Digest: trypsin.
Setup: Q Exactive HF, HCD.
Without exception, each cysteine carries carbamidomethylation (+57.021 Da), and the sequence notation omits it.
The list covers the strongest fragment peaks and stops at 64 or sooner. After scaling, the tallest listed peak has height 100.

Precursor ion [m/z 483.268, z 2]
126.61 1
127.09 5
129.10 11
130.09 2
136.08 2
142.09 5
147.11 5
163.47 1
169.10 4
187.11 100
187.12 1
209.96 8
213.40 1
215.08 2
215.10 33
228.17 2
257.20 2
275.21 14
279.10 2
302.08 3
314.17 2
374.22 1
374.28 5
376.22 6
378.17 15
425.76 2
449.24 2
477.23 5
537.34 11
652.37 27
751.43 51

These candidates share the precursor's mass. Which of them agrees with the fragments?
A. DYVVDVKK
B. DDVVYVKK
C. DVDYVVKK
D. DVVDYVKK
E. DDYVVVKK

Choice D, DVVDYVKK. Per candidate, the matched b and y ions number 7 for A, 5 for B, 7 for C, 10 for D and 4 for E.

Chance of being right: 99%
Ions assigned:
  129.10 y(1)-H2O
  130.09 y(1)-NH3
  136.08 Y immonium
  147.11 y(1)
  187.11 a(2)
  215.10 b(2)
  228.17 int VK
  257.20 y(2)-H2O
  275.21 y(2)
  279.10 int DY
  314.17 b(3)
  374.28 y(3)
  376.22 y(6)^2
  378.17 int VDY
  425.76 y(7)^2
  477.23 int VVDY
  537.34 y(4)
  652.37 y(5)
  751.43 y(6)